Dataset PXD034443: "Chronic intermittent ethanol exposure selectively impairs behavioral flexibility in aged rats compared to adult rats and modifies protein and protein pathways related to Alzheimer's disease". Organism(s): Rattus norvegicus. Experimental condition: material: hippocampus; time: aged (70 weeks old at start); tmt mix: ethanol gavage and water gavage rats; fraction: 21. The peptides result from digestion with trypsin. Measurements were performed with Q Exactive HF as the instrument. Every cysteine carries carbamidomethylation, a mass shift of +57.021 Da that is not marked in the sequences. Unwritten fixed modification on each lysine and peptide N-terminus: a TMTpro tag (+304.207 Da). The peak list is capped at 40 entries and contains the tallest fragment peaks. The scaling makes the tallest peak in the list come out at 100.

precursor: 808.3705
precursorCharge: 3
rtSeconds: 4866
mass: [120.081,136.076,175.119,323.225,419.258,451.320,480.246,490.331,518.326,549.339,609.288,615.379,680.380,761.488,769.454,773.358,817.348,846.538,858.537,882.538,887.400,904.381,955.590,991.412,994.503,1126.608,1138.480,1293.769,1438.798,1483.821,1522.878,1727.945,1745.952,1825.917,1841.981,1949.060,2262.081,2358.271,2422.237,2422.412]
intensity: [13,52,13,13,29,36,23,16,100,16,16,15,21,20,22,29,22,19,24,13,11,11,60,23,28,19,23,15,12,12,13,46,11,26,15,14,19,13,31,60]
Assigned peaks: 175.119 y1 | 817.348 y6 | 904.381 y7 | 991.412 y8 | 1138.480 y9 | 549.339 b2 | 680.380 b3 | 994.503 b6 | 120.081 imm(F) | 136.076 imm(Y)
Top candidate: MIMEGQYQFSSPEWDDR
Estimated confidence: 99%
Modifications: only the fixed ones
Chemical formula: C100[13C]7H156N24[15N]2O34S2
Monoisotopic mass: 2422.0894 Da
Precursor mass error: +0.1 ppm
Explained intensity: 23%
Bonds covered: 8 of 16
Source protein: Phosphorylase b kinase gamma catalytic chain, liver/testis isoform (Phkg2, P31325)
Protein positions: 244-260
Residues the ladder does not order: M1-I2, E4-Q6, Y7-Q8, P12-D16